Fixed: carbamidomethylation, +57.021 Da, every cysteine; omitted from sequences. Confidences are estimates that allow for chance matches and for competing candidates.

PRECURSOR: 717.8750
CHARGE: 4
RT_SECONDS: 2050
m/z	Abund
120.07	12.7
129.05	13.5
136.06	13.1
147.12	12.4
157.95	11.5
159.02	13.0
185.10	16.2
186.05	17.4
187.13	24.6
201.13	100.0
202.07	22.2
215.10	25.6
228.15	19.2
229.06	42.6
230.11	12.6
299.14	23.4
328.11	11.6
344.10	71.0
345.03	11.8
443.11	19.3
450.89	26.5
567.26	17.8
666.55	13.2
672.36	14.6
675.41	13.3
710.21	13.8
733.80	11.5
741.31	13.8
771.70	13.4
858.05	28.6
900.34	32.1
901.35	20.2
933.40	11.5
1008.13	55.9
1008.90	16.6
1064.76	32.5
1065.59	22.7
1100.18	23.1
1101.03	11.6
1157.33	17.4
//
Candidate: DLDVLNALSNVDIDKETLPHVYAWK
Confidence in the match: near certain, 99%
PTMs: none
Matched intensity: 67%
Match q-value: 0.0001
Organism: Drosophila melanogaster
Order taken from the database: D1-L2, S9-V11, D12-L18, P19-V21, Y22-W24
Identified fragments: y1 147.12 | y4 567.26 | y7 900.34 | y7^2 450.89 | y14^2 858.05 | y17^2 1008.13 | y17^3 672.36 | y18^2 1064.76 | y18^3 710.21 | y19^2 1100.18 | y19^3 733.80 | y20^2 1157.33 | y20^3 771.70 | b2 229.06 | b3 344.10 | b4 443.11 | b7 741.31 | y1-H2O 129.05 | a2 201.13 | imm(Y) 136.06 | imm(W) 159.02 | y7 M+1 901.35

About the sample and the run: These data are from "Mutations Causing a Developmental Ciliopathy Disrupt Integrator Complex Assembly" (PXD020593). The study's record names Drosophila melanogaster and Homo sapiens. Experimental condition: strain: S2. The sample was digested using trypsin. Acquisition instrument: Orbitrap Fusion. Fragment m/z values are accurate only to about 0.5.